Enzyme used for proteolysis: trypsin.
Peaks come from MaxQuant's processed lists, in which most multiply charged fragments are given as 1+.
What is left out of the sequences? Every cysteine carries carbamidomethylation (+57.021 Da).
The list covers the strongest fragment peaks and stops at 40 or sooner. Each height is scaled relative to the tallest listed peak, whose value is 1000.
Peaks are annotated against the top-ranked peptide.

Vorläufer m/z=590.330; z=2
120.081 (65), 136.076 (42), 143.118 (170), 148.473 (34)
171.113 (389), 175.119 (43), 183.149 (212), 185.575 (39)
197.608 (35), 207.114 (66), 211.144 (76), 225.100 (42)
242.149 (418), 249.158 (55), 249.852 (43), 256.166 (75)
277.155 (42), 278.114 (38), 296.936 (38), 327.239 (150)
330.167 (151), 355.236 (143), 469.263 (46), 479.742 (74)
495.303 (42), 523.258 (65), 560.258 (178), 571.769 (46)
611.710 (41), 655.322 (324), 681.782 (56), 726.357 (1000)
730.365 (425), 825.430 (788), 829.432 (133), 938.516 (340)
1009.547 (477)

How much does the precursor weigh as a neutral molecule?
Evaluating 2 × (m/z − 1.00728) gives 1178.645 Da.

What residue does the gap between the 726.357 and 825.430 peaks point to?
The gap equals 99.073 and corresponds to valine (V), which has a residue mass of 99.068.

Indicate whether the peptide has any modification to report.
Modifications to report: none.

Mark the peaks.
y1 = 175.119, y3 = 469.263, y5 = 655.322, y6 = 726.357, y7 = 825.430, y8 = 938.516, y9 = 1009.547, b2 = 171.113, b3 = 242.149, b4 = 355.236, a2 = 143.118, a4 = 327.239, AAL internal = 256.166, imm F = 120.081

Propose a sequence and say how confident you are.
VAALVAGEFFR (secure)

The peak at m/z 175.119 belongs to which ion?
The ion observed at m/z 175.119 is y1. It represents the last residue (R), charge 1+.

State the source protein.
Phosphodiesterase (LOC118272049, A0A9R0ET19, Spodoptera frugiperda), residues 810 to 820; the same sequence is also encoded elsewhere (other genes: 2).

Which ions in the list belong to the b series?
b2, b3 and b4.